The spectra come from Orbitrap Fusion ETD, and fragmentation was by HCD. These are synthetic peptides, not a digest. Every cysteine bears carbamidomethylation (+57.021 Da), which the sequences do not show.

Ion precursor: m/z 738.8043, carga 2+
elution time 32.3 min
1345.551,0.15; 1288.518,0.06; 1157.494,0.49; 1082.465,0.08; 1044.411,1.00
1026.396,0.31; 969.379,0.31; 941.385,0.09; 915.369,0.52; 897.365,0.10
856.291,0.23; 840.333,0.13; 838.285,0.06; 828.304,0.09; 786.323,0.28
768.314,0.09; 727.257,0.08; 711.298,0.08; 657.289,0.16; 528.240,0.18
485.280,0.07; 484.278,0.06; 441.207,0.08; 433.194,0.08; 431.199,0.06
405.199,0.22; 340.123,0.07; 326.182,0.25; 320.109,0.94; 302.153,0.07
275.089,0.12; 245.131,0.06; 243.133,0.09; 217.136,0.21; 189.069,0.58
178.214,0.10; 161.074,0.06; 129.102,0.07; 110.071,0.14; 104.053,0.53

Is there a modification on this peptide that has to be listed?
None to report.

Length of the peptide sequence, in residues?
13 amino acid residues.

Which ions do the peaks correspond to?
ion	m/z
y3	326.182
y4	441.207
y5	528.240
y6	657.289
y7	786.323
y8	915.369
y9	1044.411
y10	1157.494
y12	1345.551
b2	189.069
b3	320.109
b4	433.194
y7-H2O	768.314
y8-H2O	897.365
y9-H2O	1026.396
a2	161.074
a4	405.199
int. MI-CO	217.136
int. IE	243.133
int. MI	245.131
int. GMI	302.153
int. SDH	340.123
int. GMIE	431.199
imm(M)	104.053
imm(H)	110.071

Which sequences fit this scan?
MGMIEEEESDHLG 99%

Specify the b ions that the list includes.
b2, b3 and b4.

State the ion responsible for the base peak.
The peak at m/z 1044.411 comes from y9, that is, the last 9 residues (EEEESDHLG), charge 1+.

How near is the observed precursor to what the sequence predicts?
Theoretical m/z = 738.8027, thus error = +2.2 ppm.

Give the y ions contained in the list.
y3, y4, y5, y6, y7, y8, y9, y10 and y12.